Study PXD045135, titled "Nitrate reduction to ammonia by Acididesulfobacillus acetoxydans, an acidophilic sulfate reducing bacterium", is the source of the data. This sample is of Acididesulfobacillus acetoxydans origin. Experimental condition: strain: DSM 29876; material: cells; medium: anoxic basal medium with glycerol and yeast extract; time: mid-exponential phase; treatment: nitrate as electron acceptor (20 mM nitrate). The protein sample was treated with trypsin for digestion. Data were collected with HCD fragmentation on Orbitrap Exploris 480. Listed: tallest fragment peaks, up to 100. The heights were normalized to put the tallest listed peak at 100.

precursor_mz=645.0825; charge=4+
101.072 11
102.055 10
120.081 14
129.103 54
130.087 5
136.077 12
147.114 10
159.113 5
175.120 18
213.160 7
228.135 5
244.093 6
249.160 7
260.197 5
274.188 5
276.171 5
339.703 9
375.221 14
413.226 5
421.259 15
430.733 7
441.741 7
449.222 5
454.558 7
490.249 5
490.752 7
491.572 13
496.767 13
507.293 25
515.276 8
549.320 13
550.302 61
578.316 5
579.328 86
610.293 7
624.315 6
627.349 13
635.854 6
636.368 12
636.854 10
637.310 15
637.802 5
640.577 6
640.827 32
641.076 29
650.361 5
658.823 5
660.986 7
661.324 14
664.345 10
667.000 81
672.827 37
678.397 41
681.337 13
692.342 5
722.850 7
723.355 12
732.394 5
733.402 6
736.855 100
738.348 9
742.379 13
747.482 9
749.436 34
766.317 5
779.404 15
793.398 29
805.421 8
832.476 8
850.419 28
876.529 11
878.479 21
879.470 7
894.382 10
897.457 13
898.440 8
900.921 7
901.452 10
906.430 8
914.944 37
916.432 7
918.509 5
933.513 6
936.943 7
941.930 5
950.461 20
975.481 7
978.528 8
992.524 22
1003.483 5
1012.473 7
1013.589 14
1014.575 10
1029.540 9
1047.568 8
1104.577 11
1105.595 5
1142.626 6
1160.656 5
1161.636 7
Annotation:
- 101.07: imm Q
- 102.06: imm E
- 120.08: imm F
- 136.08: imm Y
- 175.12: y1
- 228.14: int. IN
- 244.09: int. NE
- 274.19: y2
- 339.70: y5(2+)
- 375.22: y6(2+)
- 421.26: y3
- 430.73: y7-H2O(2+)
- 490.25: b8(2+)
- 491.57: b12(3+)
- 496.77: y8(2+)
- 550.30: y4
- 579.33: b5
- 610.29: b15(3+)
- 637.31: b10(2+)
- 640.58: parent-H2O(4+)
- 640.83: parent-NH3(4+)
- 641.08: parent-NH3(4+)+i
- 667.00: y16(3+)
- 672.83: b11(2+)
- 678.40: y5
- 736.86: b12(2+)
- 749.44: y6
- 793.40: b13(2+)
- 850.42: b14(2+)
- 878.48: y7
- 906.43: b15-NH3(2+)
- 914.94: b15(2+)
- 950.46: b16(2+)
- 992.52: y8
- 1105.60: y9
Rank 1: PIRPDERDYMAQINEAKEFVR, confident
Molecular formula: C112H177N33O35S; Calculated mass: 2576.2806 Da; Mass error: +7.9 ppm; Explained intensity: 60%; Backbone bonds with an ion: 13 of 20; Protein match: Purine nucleoside phosphorylase (DEACI_2543, A0A8S0W8U4); Location: 2-22; Organism: Acididesulfobacillus acetoxydans; Order not shown by the fragments: P1-D5, E6-D8, Y9-M10
Likely also present: KFHEVLQFLK/2 at m/z 644.88, with y1 147.11, y2 260.20, b2 276.17, y6 747.48, y7 876.53, y8 1013.59, y9 1160.66